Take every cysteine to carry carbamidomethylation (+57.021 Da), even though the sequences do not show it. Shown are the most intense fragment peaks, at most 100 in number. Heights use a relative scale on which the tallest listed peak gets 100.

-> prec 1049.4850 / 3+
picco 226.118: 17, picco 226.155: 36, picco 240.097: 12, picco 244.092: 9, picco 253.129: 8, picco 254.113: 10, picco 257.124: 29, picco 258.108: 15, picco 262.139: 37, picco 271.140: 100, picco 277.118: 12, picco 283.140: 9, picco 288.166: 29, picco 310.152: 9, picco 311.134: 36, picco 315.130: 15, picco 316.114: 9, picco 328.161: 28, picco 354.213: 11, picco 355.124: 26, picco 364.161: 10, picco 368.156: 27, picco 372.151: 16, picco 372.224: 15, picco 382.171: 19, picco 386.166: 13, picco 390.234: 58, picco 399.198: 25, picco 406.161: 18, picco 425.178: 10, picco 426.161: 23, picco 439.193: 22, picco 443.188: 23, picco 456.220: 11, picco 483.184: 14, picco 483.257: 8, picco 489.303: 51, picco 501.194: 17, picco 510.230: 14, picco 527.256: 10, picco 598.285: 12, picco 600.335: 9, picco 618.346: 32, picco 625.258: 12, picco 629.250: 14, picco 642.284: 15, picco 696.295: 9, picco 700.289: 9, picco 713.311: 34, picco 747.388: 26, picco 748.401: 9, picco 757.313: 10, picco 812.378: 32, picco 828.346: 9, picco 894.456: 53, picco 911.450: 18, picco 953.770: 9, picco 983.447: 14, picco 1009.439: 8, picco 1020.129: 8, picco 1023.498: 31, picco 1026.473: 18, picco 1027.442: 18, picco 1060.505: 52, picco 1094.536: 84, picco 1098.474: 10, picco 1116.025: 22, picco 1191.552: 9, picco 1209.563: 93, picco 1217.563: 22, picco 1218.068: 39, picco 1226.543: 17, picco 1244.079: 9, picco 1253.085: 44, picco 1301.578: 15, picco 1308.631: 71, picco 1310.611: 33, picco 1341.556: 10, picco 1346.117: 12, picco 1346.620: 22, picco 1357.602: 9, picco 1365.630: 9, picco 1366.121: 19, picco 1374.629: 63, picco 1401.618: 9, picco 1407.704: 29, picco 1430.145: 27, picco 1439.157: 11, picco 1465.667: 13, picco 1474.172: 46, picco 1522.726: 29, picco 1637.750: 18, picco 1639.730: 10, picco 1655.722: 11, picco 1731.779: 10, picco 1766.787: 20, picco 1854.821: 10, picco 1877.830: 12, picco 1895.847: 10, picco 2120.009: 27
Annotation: y2 +DK 262.139 | y3 +K 390.234 | y4 +V 489.303 | y5 +E 618.346 | y6 +E 747.388 | y7 +F 894.456 | y8 +E 1023.498 | y9 +A 1094.536 | y10 +D 1209.563 | y11 +V 1308.631 | y12 +V 1407.704 | y13 +D 1522.726 | y14 +D 1637.750 | y15 +E 1766.787 | y18 +PKQ 2120.009 | y18++ 1060.505 | y21++ +GEQ 1217.563 | y22++ +A 1253.085 | y24++ +AD 1346.117 | y25++ +G 1374.629 | y27++ +AQ 1474.172 | b3 +AQA 271.140 | b4 +Q 399.198 | b5 +G 456.220 | b6 +A 527.256 | b7 +D 642.284 | b11 1027.442 | y3-H2O 372.224 | y5-H2O 600.335 | y10-H2O 1191.552 | y16-NH3 1877.830 | y19-NH3++ 1116.025 | y22-H2O++ 1244.079 | y25-H2O++ 1365.630 | y25-NH3++ 1366.121 | y26-NH3++ 1430.145 | y27-NH3++ 1465.667 | b3-H2O 253.129 | b3-NH3 254.113 | b4-NH3 382.171 | b5-NH3 439.193 | b6-NH3 510.230 | b7-NH3 625.258 | b8-NH3 696.295 | b11-H2O 1009.439 | internal-QP 226.118 | internal-PK 226.155 | internal-EQ-H2O 240.097 | internal-GAD 244.092 | internal-AQG 257.124 | internal-EQ 258.108 | internal-EF 277.118 | internal-GEQ 315.130 | internal-DAE 316.114 | internal-QAQ 328.161 | internal-QPK 354.213 | internal-QGAD 372.151 | internal-AGEQ 386.166 | internal-EFE 406.161 | internal-EQPK 483.257 | internal-PKQED 598.285 | internal-PKQEDD 713.311 | y21++ M+1 1218.068 | y24++ M+1 1346.620
Possible peptides:
  AQAQGADAGEQPKQEDDVVDAEFEEVKDK (firm, 99%)
Modified residues: none
Formula: C131H204N36O54
Theoretical neutral mass: 3145.4324 Da
Precursor error: +0.3 ppm
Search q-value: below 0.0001
Source protein: Chaperone protein DnaK (dnaK, B6EKA1)
Residues: 605-633
Taxon: Aliivibrio salmonicida
Order not fixed by the main ion series: A1-Q2, G9-Q11, P12-Q14, D28-K29

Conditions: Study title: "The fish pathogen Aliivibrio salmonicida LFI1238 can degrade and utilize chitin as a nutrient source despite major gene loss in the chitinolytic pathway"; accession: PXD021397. Sample origin: Aliivibrio salmonicida LFI1238. The sample: strain: LFI1238; medium: minimal medium with 1% beta-chitin as sole carbon source; time: mid-exponential phase. enzyme=trypsin. Acquisition: HCD on Q Exactive.